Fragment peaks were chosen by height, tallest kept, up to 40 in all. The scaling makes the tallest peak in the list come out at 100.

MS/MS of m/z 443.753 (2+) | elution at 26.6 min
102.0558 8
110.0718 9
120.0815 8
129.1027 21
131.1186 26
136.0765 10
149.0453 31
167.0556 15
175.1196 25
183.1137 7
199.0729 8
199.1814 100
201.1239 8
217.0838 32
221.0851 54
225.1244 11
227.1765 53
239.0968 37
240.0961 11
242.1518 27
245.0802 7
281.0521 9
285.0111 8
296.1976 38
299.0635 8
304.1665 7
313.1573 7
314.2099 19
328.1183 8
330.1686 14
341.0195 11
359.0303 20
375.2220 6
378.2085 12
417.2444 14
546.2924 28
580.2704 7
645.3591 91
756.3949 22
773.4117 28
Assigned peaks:
y1 175.1196
y2 304.1665
y3 417.2444
y4 546.2924
y5 645.3591
y6 773.4117
b2 242.1518
y6-NH3 756.3949
y6-H2O²⁺ 378.2085
b2-NH3 225.1244
immonium E 102.0558
Possible identities:
- IQVEIER: 0.99
Modified residues: none | Calculated mass: 885.4920 Da | Share of listed intensity explained: 32% | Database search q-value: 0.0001 | Protein's organism: Saccharomyces cerevisiae | Precursor neutral mass: 885.491 Da | Order not shown by the fragments: none

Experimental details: Sample species: Saccharomyces cerevisiae. Conditions of this sample: material: mitochondria; method: Orbitrap Exploris 480, DDA positive mode. Digestion was done with trypsin.